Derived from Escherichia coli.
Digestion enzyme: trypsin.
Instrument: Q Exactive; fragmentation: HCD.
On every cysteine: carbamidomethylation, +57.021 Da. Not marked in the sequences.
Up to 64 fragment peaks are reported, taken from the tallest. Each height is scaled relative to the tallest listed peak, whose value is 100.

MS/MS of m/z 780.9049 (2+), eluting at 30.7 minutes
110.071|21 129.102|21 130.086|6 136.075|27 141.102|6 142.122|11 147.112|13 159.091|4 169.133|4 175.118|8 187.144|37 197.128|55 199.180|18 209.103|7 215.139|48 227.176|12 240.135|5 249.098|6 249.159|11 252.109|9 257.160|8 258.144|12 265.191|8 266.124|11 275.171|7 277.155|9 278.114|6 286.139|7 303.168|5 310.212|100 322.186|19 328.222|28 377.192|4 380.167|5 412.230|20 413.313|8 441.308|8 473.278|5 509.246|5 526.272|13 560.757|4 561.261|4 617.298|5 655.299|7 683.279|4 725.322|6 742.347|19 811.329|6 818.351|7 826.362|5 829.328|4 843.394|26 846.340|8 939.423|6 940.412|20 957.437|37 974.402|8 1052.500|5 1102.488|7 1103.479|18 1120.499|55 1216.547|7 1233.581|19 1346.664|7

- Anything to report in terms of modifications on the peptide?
  No, nothing to report.

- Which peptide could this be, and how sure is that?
  LTLLYNTSENHQK
Conf.: 99%
Other contenders: nothing close

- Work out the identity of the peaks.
  310.212 b3-H2O, 197.128 b2-H2O, 1120.499 y9, 215.139 b2, 957.437 y8, 187.144 a2, 328.222 b3, 136.075 imm. Y, 843.394 y7, 110.071 imm. H, 129.102 y1-H2O, 412.230 y3, 940.412 y8-NH3, 1233.581 y10, 742.347 y6, 1103.479 y9-NH3, 199.180 LL-CO internal, 526.272 y4, 147.112 y1, 258.144 y2-NH3, 227.176 LL internal, 266.124 HQ internal, 249.159 LY-CO internal, 252.109 NH internal, 277.155 LY internal, 257.160 y2-H2O, 413.313 a4, 441.308 b4, 275.171 y2, 1216.547 y10-NH3, 1346.664 y11, 1102.488 y9-H2O, 278.114 YN internal, 725.322 y6-NH3, 130.086 y1-NH3, 939.423 y8-H2O, 380.167 NHQ internal, 826.362 y7-NH3, 617.298 y10^2, 509.246 y4-NH3, 561.261 y9^2 isotope, 560.757 y9^2

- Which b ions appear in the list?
  b2, b3 and b4.